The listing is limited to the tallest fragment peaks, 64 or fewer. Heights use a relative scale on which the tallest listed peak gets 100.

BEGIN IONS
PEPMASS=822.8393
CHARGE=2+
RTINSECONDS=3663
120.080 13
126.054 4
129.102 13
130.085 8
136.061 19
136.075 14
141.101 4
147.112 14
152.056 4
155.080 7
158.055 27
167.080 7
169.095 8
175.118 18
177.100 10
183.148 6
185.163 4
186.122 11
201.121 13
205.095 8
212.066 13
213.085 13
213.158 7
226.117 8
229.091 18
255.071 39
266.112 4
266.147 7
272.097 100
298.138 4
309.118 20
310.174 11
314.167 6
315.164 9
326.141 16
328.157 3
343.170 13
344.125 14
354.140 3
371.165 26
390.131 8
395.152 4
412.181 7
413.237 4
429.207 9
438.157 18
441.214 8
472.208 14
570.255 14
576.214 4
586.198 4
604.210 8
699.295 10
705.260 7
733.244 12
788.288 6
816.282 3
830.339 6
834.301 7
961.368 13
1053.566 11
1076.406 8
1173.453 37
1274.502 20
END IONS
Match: (carb)-NNVTPDMMEEMYK - 0.85
Calculated monoisotopic mass: 1643.6630 Da
Explained intensity: 60%
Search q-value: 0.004
Protein match: Large ribosomal subunit protein uL18 (Rpl5, P47962)
Protein positions: 229-241
Protein's organism: Mus musculus
Measured neutral mass: 1643.664 Da
Assignments: b2 = 272.097; b2-17 = 255.071; y9 = 1173.453; b1 = 158.055; b3 = 371.165; y10 = 1274.502; b4 = 472.208; y4 = 570.255; internal PDM = 344.125; immonium Y = 136.075; y1 = 147.112; y7 = 961.368; a3 = 343.170; internal PD = 213.085; y1-18 = 129.102; internal VT = 201.121; internal PDMMEE = 733.244; y2 = 310.174; y5 = 699.295; internal NVT = 315.164; internal PDMME = 604.210; y8 = 1076.406; y3 = 441.214; internal MEE = 390.131; y1-17 = 130.085; y6 = 830.339; b3-17 = 354.140

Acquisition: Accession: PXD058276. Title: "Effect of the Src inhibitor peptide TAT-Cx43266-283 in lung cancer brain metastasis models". Species: Mus musculus. Recorded for this sample: extract: phosphopeptides (titanium dioxide enrichment). The proteins underwent trypsin digestion. MS/MS acquired on Q Exactive.